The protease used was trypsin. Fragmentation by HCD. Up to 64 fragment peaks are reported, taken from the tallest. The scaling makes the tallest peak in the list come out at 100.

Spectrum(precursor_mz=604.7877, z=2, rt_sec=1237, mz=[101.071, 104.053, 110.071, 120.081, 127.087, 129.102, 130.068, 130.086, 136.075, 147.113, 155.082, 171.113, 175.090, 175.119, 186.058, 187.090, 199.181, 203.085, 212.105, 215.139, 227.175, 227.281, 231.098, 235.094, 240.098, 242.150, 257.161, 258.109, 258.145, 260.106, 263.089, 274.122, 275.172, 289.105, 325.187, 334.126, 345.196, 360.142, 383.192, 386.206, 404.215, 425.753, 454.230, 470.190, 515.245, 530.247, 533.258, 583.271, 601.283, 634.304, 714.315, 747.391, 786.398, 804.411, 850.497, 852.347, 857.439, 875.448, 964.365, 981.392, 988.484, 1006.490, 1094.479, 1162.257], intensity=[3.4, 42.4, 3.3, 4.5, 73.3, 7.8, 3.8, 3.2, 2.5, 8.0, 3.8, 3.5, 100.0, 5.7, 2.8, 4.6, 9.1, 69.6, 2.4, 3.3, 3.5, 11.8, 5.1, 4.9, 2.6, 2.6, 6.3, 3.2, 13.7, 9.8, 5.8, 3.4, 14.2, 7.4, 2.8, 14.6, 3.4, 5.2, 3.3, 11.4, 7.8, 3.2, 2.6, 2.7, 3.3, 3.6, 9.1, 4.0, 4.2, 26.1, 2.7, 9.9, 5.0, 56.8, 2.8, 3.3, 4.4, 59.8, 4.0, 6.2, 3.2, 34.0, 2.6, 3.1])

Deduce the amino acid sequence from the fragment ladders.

For the precursor at m/z 604.7877 in charge state 2+, the neutral mass is 1207.561 Da.

The y series goes from the C-terminus, and its starting value is water plus a proton (19.018):
y1 147.113: +128.095 = K
y2 275.172: +128.059 = Q
y3 404.215: +129.043 = E
y4 533.258: +129.043 = E
y5 634.304: +101.046 = T
y6 747.391: +113.087 = L/I
y7 804.411: +57.020 = G
y8 875.448: +71.037 = A
y9 1006.490: +131.042 = M
From: last y ion; to: whole peptide (MH+); difference: 202.08 = possibly A + M, or C + V, or D + S, or T + T (order not shown)

We read the b series from the N-terminus, starting from a proton (1.007):
b2 203.085: +202.078 = possibly A + M, or C + V, or D + S, or T + T (order not shown)
b3 334.126: +131.041 = M

That gives {202.078}MAGLTEEQK; these steps do not settle the rest. L stands for leucine or isoleucine, which have the same mass.

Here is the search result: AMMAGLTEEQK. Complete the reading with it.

202.078 Da is AM, whose residues add up to 202.078.
The peptide's calculated mass is 1207.558 Da.

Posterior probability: 0.99
Explained peaks: 101.071 [imm Q]; 104.053 [imm M]; 129.102 [y1-H2O]; 130.086 [y1-NH3]; 147.113 [y1]; 171.113 [int(GL)]; 175.090 [a2]; 203.085 [b2]; 215.139 [int(LT)]; 231.098 [int(TE)]; 235.094 [int(MM-CO)]; 240.098 [int(EQ-H2O)]; 242.150 [int(AGL)]; 257.161 [y2-H2O]; 258.109 [int(EQ)]; 258.145 [y2-NH3]; 260.106 [int(MAG)]; 263.089 [int(MM)]; 275.172 [y2]; 334.126 [b3]; 360.142 [int(TEE)]; 386.206 [y3-H2O]; 404.215 [y3]; 515.245 [y4-H2O]; 533.258 [y4]; 634.304 [y5]; 747.391 [y6]; 786.398 [y7-H2O]; 804.411 [y7]; 857.439 [y8-H2O]; 875.448 [y8]; 988.484 [y9-H2O]; 1006.490 [y9]